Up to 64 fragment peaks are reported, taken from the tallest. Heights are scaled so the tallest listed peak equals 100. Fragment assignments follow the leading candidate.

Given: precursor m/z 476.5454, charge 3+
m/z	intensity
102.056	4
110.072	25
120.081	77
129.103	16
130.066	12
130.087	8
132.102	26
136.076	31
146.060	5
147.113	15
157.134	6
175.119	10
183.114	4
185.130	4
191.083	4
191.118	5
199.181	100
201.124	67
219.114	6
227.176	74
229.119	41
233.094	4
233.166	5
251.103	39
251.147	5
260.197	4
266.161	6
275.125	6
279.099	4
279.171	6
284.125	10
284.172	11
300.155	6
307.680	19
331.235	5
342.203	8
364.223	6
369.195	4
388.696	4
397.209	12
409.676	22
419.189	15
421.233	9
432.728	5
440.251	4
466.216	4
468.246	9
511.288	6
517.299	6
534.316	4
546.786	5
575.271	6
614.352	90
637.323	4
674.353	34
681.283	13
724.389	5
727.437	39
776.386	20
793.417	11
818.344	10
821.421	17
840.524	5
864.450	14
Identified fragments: 419.189 y3; 681.283 y5; 818.344 y6; 409.676 y6 2+; 466.216 y7 2+; 575.271 y9 2+; 279.099 b2; 251.103 a2; 102.056 imm. E; 110.072 imm. H; 120.081 imm. F; 136.076 imm. Y
ID: DYAFIHFDERD
Confidence in the match: tentative
Not ruled out: none in contention
Observed mass: 1426.614 Da

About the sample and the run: Species of origin: Homo sapiens. Sample conditions: time: 3 h; method: label-free. Digested with trypsin. The method of fragmentation was HCD.